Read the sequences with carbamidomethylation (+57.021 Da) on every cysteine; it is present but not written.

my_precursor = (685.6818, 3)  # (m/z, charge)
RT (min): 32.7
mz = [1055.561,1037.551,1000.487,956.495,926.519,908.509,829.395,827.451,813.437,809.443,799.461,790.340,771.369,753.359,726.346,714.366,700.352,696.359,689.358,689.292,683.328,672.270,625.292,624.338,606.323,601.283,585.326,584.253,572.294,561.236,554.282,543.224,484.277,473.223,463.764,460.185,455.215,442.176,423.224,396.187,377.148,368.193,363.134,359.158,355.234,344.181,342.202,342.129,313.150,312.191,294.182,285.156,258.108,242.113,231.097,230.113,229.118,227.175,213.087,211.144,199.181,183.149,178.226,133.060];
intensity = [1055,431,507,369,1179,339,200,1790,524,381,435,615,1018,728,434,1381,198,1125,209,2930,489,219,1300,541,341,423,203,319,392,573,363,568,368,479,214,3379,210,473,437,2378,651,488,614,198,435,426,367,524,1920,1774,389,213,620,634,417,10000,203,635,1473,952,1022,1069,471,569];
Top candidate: LLQETELVEPLTPSGAM[Oxidation]PN
Conf.: confident
Formula: C89H147N21O32S; Precursor error: -0.3 ppm; Backbone bonds with an ion: 13 of 18; Species: Homo sapiens; Measured neutral mass: 2054.024 Da; Peptide ends: one end was not made by the enzyme
Annotation:
m/z 133.060: y_1
m/z 230.113: y_2
m/z 377.148: y_3
m/z 689.292: y_7
m/z 790.340: y_8
m/z 227.175: b_2
m/z 355.234: b_3
m/z 484.277: b_4
m/z 585.326: b_5
m/z 714.366: b_6
m/z 827.451: b_7
m/z 926.519: b_8
m/z 1055.561: b_9
m/z 213.087: y_2-NH3
m/z 313.150: y_3-CH4SO
m/z 625.292: y_7-CH4SO
m/z 672.270: y_7-NH3
m/z 726.346: y_8-CH4SO
m/z 696.359: b_6-H2O
m/z 809.443: b_7-H2O
m/z 908.509: b_8-H2O
m/z 1037.551: b_9-H2O
m/z 199.181: a_2
m/z 799.461: a_7
m/z 183.149: PL-CO internal
m/z 211.144: PL internal
m/z 229.118: VE internal
m/z 231.097: ET internal
m/z 242.113: PSG internal
m/z 258.108: QE internal
m/z 294.182: PLT-H2O internal
m/z 312.191: PLT internal
m/z 342.202: ELV internal
m/z 344.181: TEL internal
m/z 359.158: QET internal
m/z 363.134: SGAM[Oxidation] internal
m/z 460.185: PSGAM[Oxidation] internal
m/z 473.223: ETEL internal

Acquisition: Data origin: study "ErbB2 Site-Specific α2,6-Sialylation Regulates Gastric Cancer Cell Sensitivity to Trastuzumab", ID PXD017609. The sample material stems from Homo sapiens. Protease: trypsin. Note that the data were acquired on Orbitrap Fusion with HCD fragmentation.